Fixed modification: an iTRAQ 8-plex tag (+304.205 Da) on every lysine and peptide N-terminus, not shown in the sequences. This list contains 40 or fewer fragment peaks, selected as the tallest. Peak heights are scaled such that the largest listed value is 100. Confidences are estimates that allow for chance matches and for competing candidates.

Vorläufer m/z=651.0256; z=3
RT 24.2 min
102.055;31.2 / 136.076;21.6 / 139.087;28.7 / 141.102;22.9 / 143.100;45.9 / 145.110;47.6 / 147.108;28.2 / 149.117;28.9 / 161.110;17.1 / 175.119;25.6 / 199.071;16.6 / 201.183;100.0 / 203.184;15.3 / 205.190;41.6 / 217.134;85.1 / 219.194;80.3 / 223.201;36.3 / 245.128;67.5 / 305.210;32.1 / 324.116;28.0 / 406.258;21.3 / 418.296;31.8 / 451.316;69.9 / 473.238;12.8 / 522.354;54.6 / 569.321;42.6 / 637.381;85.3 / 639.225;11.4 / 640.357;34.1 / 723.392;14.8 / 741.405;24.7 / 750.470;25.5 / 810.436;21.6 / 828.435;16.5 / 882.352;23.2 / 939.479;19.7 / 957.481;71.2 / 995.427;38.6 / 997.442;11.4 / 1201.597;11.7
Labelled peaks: 451.316 = y1, 522.354 = y2, 637.381 = y3, 750.470 = y4, 406.258 = b1, 569.321 = b2, 640.357 = b3, 741.405 = b4, 828.435 = b5, 957.481 = b6, 1201.597 = b8, 723.392 = b4-H2O, 473.238 = internal-PFID, 102.055 = immonium E, 136.076 = immonium Y, 305.210 = whole tag
Sequence: TYATSEPFIDAK (confidence 0.99)
Molecular formula: C75[13C]14H139N19[15N]2O27
Monoisotopic mass: 1950.0560 Da
Error: -0.5 ppm
Share of listed intensity explained: 39%
Bond coverage: 10 of 11
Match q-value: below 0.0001
Source protein: Synapsin-1 (A0A3Q1FM25)
Position in protein: 284-295
Protein's organism: Acanthochromis polyacanthus

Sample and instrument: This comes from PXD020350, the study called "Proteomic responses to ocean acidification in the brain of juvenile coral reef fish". The sample was obtained from Acanthochromis polyacanthus. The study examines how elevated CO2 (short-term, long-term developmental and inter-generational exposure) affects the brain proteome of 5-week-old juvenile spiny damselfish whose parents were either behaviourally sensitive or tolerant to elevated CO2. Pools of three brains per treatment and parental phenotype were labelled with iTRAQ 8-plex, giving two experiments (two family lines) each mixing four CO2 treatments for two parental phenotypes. Recorded for this sample: material: whole brain; time: juvenile, 5 weeks old; extract: protein, tryptic peptides, SCX fractionated; mixed channels: control and elevated CO2 (short-term, long-term, inter-generational) for sensitive and tolerant parental phenotypes. Proteolysis was carried out with trypsin. Instrument used: Q Exactive HF.